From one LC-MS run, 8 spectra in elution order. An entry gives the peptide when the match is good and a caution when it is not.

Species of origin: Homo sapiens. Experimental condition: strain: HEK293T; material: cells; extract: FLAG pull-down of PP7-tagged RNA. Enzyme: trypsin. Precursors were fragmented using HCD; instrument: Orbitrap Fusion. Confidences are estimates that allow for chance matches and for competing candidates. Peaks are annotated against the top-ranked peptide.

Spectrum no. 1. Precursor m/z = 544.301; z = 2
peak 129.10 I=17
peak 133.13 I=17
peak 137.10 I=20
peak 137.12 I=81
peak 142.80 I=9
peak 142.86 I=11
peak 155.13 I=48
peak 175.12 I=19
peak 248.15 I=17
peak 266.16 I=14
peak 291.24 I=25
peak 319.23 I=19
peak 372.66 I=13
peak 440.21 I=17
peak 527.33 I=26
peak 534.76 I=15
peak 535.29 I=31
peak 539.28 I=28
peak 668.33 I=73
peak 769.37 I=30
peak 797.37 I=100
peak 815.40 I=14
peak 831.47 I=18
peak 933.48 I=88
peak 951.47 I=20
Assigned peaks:
| m/z | ion |
|---|---|
| 797.37 | b7 |
| 933.48 | b8 |
| 137.12 | y1-H2O |
| 668.33 | b6 |
| 155.13 | y1 |
| 769.37 | a7 |
| 539.28 | b5 |
| 291.24 | y2 |
| 440.21 | b4 |
| 266.16 | y4-H2O(2+) |
Matches:
- SR[Label:13C(6)15N(4)]GEVEEK[Label:13C(6)15N(2)]K[Label:13C(6)15N(2)] (confidence 99%)
Formula: C25[13C]18H76N6[15N]8O17 | Calculated mass: 1086.5880 Da | Matched intensity: 66% | Cleavages seen: 5 of 8 | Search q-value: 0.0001 | Taxon: Homo sapiens

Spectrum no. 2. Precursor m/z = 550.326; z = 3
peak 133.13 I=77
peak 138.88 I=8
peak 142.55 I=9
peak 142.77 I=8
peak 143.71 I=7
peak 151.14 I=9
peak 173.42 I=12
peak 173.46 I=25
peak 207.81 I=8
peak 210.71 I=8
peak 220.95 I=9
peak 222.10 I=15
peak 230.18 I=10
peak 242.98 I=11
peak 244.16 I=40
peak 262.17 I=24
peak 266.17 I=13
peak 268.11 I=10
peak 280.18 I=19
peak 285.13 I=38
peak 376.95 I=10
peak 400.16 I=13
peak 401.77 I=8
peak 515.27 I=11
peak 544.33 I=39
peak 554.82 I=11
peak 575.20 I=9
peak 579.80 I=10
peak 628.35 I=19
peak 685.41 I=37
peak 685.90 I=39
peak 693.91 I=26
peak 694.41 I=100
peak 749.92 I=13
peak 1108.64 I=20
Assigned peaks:
| m/z | ion |
|---|---|
| 694.41 | y11(2+) |
| 133.13 | y1-H2O |
| 244.16 | b2-H2O |
| 544.33 | prec-H2O(3+) |
| 685.90 | y11-NH3(2+) |
| 685.41 | b11(2+) |
| 262.17 | b2 |
| 280.18 | y2 |
| 749.92 | b12(2+) |
| 230.18 | internal-K[Label:2H(4)]P |
| 151.14 | y1 |
Matches:
- EK[Label:2H(4)]PK[Label:2H(4)]EER[Label:13C(6)]PNK[Label:2H(4)]DEK[Label:2H(4)] (confidence 35%)
- other (confidence 65%)

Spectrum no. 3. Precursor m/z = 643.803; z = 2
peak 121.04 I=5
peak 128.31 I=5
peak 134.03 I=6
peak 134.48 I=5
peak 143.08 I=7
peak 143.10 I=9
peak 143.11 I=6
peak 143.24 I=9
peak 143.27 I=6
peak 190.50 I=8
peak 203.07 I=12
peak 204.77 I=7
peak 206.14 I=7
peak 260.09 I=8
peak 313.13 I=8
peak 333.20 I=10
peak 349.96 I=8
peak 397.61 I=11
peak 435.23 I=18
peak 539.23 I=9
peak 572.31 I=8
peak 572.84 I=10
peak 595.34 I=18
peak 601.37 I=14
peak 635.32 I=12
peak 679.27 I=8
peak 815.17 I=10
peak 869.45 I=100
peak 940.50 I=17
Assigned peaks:
| m/z | ion |
|---|---|
| 869.45 | y9 |
| 435.23 | y9(2+) |
| 940.50 | y10 |
| 203.07 | b2 |
| 260.09 | b3 |
Matches:
- SDGSAPSTSTASSK[Label:2H(4)] (confidence 85%)
- other (confidence 15%)
Formula: C49H79[2H]4N15O25 | Calculated mass: 1285.5936 Da | Matched intensity: 43% | Cleavages seen: 4 of 13 | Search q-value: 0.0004 | Taxon: Homo sapiens

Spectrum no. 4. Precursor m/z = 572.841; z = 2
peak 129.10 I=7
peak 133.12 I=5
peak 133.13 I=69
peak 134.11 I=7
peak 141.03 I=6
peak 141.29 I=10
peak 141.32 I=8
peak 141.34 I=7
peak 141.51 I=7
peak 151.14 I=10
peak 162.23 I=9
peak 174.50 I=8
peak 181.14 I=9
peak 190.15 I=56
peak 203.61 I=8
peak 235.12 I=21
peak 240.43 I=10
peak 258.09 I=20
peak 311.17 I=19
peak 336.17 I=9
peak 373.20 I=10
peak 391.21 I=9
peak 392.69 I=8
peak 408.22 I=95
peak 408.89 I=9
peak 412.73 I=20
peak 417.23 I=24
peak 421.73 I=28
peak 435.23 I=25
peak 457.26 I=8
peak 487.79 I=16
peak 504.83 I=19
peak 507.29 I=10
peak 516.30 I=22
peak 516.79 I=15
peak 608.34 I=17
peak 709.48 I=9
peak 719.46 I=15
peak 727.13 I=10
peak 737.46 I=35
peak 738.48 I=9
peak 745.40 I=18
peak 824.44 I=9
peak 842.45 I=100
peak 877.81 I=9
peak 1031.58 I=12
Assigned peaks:
| m/z | ion |
|---|---|
| 842.45 | y7 |
| 408.22 | y3 |
| 133.13 | y1-H2O |
| 190.15 | internal-GK[Label:2H(4)] |
| 737.46 | b7 |
| 421.73 | y7(2+) |
| 435.23 | internal-PHTV |
| 516.30 | y9(2+) |
| 235.12 | internal-PH |
| 258.09 | internal-PC[Carbamidomethyl] |
| 412.73 | y7-H2O(2+) |
| 311.17 | y2 |
| 745.40 | y6 |
| 608.34 | y5 |
| 487.79 | y8(2+) |
| 719.46 | b7-H2O |
| 1031.58 | y9 |
| 507.29 | y4 |
| 373.20 | y6(2+) |
| 151.14 | y1 |
| 824.44 | y7-H2O |
| 336.17 | internal-PHT |
| 134.11 | y1-NH3 |
Matches:
- IGK[Label:2H(4)]PHTVPC[Carbamidomethyl]K[Label:2H(4)] (confidence 99%)
Formula: C50H77[2H]8N15O13S | Calculated mass: 1143.6674 Da | Matched intensity: 74% | Cleavages seen: 9 of 9 | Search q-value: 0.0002 | Taxon: Homo sapiens

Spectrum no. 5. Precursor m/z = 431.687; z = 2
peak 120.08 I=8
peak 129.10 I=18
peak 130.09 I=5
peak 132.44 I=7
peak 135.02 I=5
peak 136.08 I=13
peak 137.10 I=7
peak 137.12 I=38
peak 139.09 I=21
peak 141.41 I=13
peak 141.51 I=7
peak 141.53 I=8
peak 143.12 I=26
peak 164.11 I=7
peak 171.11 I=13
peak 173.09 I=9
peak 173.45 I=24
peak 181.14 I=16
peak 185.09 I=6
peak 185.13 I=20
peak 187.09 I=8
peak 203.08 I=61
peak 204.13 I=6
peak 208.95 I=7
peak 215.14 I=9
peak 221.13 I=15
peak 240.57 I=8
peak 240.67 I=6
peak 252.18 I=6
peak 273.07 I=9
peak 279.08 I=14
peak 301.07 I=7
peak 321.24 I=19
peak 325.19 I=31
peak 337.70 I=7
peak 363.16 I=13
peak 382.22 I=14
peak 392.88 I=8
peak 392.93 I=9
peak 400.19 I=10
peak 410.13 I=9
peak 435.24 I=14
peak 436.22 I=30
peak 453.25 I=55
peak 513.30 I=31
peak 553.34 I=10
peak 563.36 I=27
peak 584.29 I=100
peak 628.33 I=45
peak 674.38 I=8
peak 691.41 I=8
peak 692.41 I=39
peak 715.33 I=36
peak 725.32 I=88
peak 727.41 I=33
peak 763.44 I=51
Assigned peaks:
| m/z | ion |
|---|---|
| 584.29 | y5 |
| 453.25 | y4 |
| 715.33 | y6 |
| 325.19 | y3 |
| 436.22 | y4-NH3 |
| 181.14 | y1 |
| 279.08 | b2 |
| 435.24 | y4-H2O |
| 410.13 | b3 |
| 164.11 | y1-NH3 |
Matches:
- M[Oxidation]MMQSGR[Label:13C(6)] (confidence 98%)
Formula: C25[13C]6H57N11O11S3 | Calculated mass: 861.3602 Da | Matched intensity: 28% | Cleavages seen: 5 of 6 | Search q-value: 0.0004

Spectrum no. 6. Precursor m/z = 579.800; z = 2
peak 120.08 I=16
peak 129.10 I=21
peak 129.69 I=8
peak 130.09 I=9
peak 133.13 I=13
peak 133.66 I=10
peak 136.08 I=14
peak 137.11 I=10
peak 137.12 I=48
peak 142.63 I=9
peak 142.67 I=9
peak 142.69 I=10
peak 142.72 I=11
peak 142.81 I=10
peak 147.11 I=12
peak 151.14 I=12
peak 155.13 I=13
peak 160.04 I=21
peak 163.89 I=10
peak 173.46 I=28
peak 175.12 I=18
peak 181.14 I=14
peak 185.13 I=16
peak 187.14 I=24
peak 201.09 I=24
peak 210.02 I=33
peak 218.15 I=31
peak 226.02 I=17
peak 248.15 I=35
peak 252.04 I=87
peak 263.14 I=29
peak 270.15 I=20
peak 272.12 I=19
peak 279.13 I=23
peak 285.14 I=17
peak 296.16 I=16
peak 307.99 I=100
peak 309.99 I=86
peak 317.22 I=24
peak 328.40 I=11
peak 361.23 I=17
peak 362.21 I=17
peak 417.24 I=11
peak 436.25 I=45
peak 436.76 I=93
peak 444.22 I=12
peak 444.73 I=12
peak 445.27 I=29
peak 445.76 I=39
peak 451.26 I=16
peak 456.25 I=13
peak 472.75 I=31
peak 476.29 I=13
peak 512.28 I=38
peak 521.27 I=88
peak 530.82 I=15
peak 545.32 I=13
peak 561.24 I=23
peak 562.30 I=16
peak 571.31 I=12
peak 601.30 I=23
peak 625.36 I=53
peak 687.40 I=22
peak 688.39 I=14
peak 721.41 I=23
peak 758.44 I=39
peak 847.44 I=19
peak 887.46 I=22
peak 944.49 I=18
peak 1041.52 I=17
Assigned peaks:
| m/z | ion |
|---|---|
| 758.44 | y8 |
| 201.09 | b2 |
| 687.40 | y7 |
| 887.46 | y9 |
| 272.12 | b3 |
| 181.14 | y1 |
| 545.32 | y5 |
Matches:
- AEAEAAAVHGAR[Label:13C(6)] (confidence 55%)
- other (confidence 45%)

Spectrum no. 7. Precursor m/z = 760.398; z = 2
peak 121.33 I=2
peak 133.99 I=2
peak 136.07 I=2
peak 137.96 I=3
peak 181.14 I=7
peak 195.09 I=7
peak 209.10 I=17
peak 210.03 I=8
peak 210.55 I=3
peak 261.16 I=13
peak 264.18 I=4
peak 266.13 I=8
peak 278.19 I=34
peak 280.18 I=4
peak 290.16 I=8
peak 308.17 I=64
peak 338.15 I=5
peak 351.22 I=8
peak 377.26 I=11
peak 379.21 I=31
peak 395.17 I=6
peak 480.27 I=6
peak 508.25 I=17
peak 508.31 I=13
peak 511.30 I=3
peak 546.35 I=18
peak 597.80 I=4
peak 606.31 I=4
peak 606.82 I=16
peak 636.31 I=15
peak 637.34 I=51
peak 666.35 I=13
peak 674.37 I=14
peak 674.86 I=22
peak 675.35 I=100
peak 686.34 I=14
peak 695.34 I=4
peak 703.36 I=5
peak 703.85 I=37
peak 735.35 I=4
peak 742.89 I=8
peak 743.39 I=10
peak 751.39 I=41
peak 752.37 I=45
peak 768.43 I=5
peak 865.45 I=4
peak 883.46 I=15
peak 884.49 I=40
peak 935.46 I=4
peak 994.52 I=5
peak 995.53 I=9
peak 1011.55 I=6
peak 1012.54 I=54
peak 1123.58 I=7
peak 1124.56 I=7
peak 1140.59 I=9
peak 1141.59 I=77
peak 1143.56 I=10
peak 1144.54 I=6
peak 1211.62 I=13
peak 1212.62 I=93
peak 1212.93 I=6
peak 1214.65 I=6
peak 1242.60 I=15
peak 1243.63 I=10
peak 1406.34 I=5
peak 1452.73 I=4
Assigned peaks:
| m/z | ion |
|---|---|
| 675.35 | y11(2+) |
| 1212.62 | y10 |
| 1141.59 | y9 |
| 308.17 | b3 |
| 1012.54 | y8 |
| 637.34 | y5 |
| 752.37 | y6 |
| 751.39 | prec-H2O(2+) |
| 884.49 | y7 |
| 703.85 | y12(2+) |
| 278.19 | y2 |
| 379.21 | b4 |
| 508.25 | b5 |
| 209.10 | internal-HA |
| 606.82 | y10(2+) |
| 1242.60 | b11 |
| 636.31 | b6 |
| 883.46 | b8 |
| 261.16 | y2-NH3 |
| 666.35 | y11-H2O(2+) |
| 377.26 | y3 |
| 995.53 | y8-NH3 |
| 290.16 | b3-H2O |
| 351.22 | a4 |
| 266.13 | internal-GHA |
| 1124.56 | y9-NH3 |
| 181.14 | y1 |
| 1123.58 | y9-H2O |
| 195.09 | internal-GH |
| 338.15 | internal-HAE |
| 768.43 | b7 |
| 735.35 | y6-NH3 |
| 865.45 | b8-H2O |
| 695.34 | y12-NH3(2+) |
| 280.18 | a3 |
Matches:
- LGHAEQK[Label:2H(4)]DEMVPR[Label:13C(6)] (confidence 99%)
Formula: C57[13C]6H100[2H]4N20O21S | Calculated mass: 1518.7858 Da | Matched intensity: 79% | Cleavages seen: 11 of 12 | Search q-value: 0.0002 | Taxon: Homo sapiens

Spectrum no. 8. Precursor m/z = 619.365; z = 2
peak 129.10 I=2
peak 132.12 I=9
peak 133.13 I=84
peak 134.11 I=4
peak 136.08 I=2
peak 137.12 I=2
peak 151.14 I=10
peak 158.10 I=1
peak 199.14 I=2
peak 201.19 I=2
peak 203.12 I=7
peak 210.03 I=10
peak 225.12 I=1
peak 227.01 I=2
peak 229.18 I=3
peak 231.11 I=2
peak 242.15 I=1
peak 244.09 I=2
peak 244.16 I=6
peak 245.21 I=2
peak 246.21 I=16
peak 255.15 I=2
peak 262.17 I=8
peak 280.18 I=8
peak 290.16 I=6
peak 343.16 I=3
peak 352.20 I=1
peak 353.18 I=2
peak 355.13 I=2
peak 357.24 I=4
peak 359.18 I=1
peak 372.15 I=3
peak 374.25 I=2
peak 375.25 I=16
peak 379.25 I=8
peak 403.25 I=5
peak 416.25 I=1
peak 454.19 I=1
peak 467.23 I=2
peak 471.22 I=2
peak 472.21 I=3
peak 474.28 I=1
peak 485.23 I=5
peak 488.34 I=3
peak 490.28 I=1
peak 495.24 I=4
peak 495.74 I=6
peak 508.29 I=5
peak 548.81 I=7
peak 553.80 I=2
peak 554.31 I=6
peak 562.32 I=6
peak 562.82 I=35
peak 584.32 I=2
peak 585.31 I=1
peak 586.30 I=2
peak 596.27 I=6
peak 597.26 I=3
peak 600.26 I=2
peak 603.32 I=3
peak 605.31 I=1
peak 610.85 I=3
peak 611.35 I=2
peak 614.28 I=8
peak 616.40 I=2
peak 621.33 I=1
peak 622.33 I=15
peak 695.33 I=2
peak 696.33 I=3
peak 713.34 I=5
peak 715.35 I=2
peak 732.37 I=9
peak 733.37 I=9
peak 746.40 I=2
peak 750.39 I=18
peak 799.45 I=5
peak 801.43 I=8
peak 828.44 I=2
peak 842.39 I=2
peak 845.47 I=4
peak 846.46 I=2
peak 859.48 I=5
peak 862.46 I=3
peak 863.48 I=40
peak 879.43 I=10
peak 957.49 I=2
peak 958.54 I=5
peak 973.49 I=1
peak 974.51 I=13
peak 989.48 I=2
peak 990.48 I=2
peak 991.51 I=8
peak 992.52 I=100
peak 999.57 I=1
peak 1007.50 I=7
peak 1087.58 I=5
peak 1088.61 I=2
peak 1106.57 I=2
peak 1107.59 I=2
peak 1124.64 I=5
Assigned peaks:
| m/z | ion |
|---|---|
| 992.52 | y8 |
| 133.13 | y1-H2O |
| 863.48 | y7 |
| 562.82 | y9(2+) |
| 750.39 | y6 |
| 375.25 | b3 |
| 246.21 | b2 |
| 622.33 | y5 |
| 974.51 | y8-H2O |
| 151.14 | y1 |
| 733.37 | y6-NH3 |
| 262.17 | y2-H2O |
| 379.25 | y3 |
| 280.18 | y2 |
| 554.31 | y9-NH3(2+) |
| 859.48 | b7 |
| 1124.64 | y9 |
| 485.23 | internal-ELQN |
| 508.29 | y4 |
| 958.54 | b8 |
| 134.11 | y1-NH3 |
| 357.24 | b3-H2O |
| 845.47 | y7-H2O |
| 229.18 | b2-NH3 |
| 372.15 | internal-QNE |
| 610.85 | prec-NH3(2+) |
| 343.16 | internal-NEV |
| 488.34 | b4 |
| 471.22 | internal-QNEV |
| 616.40 | b5 |
| 244.09 | internal-NE |
| 490.28 | y4-H2O |
| 605.31 | y5-NH3 |
| 242.15 | internal-LQ |
Matches:
- LK[Label:2H(4)]ELQNEVEK[Label:2H(4)] (confidence 99%)
Formula: C53H84[2H]8N14O19 | Calculated mass: 1236.7165 Da | Matched intensity: 67% | Cleavages seen: 9 of 9 | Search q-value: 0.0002